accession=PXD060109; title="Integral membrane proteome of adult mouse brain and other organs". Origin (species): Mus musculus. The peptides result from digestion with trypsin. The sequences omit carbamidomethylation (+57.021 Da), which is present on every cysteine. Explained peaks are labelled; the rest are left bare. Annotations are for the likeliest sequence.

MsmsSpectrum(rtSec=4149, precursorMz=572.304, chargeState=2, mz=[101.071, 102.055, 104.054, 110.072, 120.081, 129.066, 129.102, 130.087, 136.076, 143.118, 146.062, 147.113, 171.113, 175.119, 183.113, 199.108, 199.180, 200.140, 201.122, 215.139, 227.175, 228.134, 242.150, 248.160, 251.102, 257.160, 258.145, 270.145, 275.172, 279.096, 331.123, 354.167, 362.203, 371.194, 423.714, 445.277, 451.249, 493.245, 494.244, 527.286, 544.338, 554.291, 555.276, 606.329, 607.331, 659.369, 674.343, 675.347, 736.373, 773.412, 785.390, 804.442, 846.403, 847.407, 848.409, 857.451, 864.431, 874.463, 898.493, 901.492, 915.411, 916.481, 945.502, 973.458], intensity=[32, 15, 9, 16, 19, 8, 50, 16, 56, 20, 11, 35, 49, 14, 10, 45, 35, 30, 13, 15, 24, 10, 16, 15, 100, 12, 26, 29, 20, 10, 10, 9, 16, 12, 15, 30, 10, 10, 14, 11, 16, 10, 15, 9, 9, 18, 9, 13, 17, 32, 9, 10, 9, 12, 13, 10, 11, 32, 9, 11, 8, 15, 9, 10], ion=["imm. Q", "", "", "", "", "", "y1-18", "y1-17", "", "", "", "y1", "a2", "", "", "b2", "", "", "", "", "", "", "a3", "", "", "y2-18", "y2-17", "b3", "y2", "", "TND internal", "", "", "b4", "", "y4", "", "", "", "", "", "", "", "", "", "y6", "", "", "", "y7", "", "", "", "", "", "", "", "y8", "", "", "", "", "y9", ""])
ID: [+27.9949]-GIATNDVGIQK
Confidence in the match: good
Mods: formylation on the N-terminus | Calculated mass: 1142.5932 Da | Intensity explained: 39% | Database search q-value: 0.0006 | Protein match: Electron transfer flavoprotein-ubiquinone oxidoreductase, mitochondrial (Etfdh, Q921G7) | Organism: Mus musculus | Neutral mass: 1142.593 Da